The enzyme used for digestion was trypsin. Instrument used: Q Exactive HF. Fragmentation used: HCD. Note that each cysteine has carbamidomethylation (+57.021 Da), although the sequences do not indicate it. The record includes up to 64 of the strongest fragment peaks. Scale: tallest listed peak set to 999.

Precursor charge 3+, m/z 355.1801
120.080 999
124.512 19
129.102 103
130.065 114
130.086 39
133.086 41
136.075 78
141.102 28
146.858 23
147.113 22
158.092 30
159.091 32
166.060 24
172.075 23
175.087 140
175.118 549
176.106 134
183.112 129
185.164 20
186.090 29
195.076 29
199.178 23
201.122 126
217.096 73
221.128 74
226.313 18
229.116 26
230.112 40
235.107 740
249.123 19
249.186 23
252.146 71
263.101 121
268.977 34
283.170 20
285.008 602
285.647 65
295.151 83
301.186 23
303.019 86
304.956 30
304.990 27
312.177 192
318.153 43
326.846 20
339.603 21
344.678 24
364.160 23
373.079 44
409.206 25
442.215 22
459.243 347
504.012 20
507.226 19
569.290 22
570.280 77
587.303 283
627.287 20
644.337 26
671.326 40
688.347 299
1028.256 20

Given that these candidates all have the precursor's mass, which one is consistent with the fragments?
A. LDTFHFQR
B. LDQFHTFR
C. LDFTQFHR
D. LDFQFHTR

Pick C, LDFTQFHR. Matched b and y ion counts: 3 for A, 2 for B, 7 for C and 4 for D.

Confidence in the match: 99%
Explained peaks: 120.080 (imm(F)); 158.092 (y1-NH3); 175.118 (y1); 201.122 (a2); 221.128 (internal FT-CO); 229.116 (b2); 230.112 (internal TQ); 235.107 (internal DF-CO); 249.123 (internal FT); 263.101 (internal DF); 285.647 (y4-NH3 2+); 295.151 (y2-NH3); 312.177 (y2); 344.678 (y5 2+); 409.206 (y6-H2O 2+); 442.215 (y3-NH3); 459.243 (y3); 569.290 (y4-H2O); 570.280 (y4-NH3); 587.303 (y4); 671.326 (y5-NH3); 688.347 (y5)